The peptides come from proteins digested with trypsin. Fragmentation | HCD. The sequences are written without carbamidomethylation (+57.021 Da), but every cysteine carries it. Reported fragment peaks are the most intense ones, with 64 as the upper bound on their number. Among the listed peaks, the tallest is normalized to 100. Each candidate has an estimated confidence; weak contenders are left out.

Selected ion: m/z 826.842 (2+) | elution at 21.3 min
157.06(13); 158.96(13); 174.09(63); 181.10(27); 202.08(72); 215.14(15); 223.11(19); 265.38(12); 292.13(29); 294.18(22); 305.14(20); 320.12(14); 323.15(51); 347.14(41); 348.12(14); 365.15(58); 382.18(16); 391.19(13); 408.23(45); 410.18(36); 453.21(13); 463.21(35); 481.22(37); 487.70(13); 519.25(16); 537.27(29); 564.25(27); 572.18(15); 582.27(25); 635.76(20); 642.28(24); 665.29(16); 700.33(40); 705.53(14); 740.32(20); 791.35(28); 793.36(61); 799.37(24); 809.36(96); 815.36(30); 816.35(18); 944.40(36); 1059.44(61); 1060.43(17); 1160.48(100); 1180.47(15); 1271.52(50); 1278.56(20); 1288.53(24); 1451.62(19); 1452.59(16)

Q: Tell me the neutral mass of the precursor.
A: 1651.669 Da [(m/z − 1.00728) × 2].

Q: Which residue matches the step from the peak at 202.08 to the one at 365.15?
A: The residue mass of tyrosine (Y) is 163.06, which matches the gap of 163.07.

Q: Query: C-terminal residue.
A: The residue is lysine (K).

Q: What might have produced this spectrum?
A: NSYQTDEDYENFK [0.99]

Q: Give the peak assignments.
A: 294.18 [y2] | 408.23 [y3] | 537.27 [y4] | 700.33 [y5] | 815.36 [y6] | 944.40 [y7] | 1059.44 [y8] | 1160.48 [y9] | 1288.53 [y10] | 1451.62 [y11] | 202.08 [b2] | 365.15 [b3] | 391.19 [y3-NH3] | 519.25 [y4-H2O] | 1271.52 [y10-NH3] | 635.76 [y10-H2O 2+] | 347.14 [b3-H2O] | 348.12 [b3-NH3] | 174.09 [a2] | 292.13 [internal YQ]

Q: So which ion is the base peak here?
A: You are looking at y9 at m/z 1160.48, which corresponds to the last 9 residues (TDEDYENFK), charge 1+.

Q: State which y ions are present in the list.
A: y2, y3, y4, y5, y6, y7, y8, y9, y10 and y11.

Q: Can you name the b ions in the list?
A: b2 and b3.